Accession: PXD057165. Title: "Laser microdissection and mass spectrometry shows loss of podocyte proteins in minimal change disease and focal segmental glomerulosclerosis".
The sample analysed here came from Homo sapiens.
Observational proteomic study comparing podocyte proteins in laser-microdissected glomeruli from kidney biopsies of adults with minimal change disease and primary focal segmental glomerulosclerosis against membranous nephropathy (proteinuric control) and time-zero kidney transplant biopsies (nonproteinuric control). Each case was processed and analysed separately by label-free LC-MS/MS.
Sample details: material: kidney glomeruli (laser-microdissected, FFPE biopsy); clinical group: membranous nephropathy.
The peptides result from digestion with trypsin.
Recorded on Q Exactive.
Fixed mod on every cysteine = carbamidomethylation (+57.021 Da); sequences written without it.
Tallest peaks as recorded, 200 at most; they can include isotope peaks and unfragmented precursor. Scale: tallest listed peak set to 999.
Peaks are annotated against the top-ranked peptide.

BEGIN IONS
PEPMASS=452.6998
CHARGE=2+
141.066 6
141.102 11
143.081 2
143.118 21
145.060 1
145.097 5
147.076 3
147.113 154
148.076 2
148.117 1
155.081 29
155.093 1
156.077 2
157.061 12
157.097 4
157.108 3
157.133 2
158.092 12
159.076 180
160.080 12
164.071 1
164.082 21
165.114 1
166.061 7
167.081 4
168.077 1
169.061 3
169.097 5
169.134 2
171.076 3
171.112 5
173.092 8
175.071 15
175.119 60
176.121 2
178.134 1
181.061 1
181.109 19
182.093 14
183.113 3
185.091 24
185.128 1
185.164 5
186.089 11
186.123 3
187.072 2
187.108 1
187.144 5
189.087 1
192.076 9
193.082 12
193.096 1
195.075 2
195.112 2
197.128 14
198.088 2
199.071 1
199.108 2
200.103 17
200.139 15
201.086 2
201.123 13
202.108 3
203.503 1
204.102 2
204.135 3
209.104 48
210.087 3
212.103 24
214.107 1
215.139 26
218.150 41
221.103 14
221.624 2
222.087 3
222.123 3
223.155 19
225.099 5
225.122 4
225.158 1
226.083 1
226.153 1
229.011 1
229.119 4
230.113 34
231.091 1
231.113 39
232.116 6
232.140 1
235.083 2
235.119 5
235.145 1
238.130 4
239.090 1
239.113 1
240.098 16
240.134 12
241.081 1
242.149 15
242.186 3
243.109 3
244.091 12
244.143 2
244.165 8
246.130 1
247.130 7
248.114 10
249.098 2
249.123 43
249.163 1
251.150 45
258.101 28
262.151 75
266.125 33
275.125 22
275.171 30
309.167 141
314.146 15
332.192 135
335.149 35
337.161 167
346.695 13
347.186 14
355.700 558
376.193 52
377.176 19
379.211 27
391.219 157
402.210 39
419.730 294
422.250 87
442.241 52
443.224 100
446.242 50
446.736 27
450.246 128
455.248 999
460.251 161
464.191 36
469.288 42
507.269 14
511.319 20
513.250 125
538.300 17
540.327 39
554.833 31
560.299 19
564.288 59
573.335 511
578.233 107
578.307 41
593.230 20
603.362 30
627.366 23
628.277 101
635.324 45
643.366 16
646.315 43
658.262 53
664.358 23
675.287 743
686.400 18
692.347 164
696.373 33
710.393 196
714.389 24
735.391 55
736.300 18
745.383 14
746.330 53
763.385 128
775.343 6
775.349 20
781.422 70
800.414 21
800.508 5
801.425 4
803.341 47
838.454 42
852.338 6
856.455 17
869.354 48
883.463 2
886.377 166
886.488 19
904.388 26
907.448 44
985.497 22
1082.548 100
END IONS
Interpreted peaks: 175.119 -> y1 +R, 335.149 -> y2 +C, 464.191 -> y3 +E, 578.233 -> y4 +N, 675.287 -> y5 +P, 746.330 -> y6 +A, 803.341 -> y7 +G, 159.076 -> b2 +TG, 230.113 -> b3 +A, 157.108 -> y1-H2O, 158.092 -> y1-NH3, 658.262 -> y5-NH3, 141.066 -> b2-H2O, 212.103 -> b3-H2O, 904.388 -> precursor, 160.080 -> b2 isotope, 176.121 -> y1 isotope
Candidate peptides:
1) TGAPNECR, 0.99
Calculated monoisotopic mass: 903.3869 Da; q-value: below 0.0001; Source protein: Netrin-4 (NTN4, Q9HB63); Precursor neutral mass: 903.385 Da; Order not fixed by the main ion series: none